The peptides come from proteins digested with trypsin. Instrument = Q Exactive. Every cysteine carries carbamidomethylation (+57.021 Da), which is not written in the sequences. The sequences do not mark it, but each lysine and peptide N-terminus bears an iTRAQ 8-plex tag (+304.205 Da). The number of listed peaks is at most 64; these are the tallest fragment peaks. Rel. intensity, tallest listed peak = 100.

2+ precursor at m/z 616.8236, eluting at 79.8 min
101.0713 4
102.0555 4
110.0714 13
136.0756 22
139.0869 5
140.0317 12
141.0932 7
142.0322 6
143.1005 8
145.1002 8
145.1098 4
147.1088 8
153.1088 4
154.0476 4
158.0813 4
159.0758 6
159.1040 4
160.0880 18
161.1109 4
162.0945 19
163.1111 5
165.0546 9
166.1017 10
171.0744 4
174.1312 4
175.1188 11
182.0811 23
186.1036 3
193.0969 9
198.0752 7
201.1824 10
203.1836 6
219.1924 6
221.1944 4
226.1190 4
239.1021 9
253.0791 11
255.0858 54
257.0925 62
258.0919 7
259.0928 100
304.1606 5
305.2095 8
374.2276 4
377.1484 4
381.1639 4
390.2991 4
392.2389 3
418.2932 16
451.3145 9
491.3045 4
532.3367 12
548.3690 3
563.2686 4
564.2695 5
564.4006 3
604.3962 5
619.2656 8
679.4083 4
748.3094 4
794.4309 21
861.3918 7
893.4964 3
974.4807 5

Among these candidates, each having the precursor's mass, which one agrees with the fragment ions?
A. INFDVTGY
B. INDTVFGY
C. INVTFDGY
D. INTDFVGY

Candidate A.

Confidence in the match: 99%
Ions assigned: 182.0811: y1; 136.0756: imm. Y; 794.4309: b4; 418.2932: b1; 532.3367: b2; 239.1021: y2; 305.2095: tag ion; 679.4083: b3; 390.2991: a1; 893.4964: b5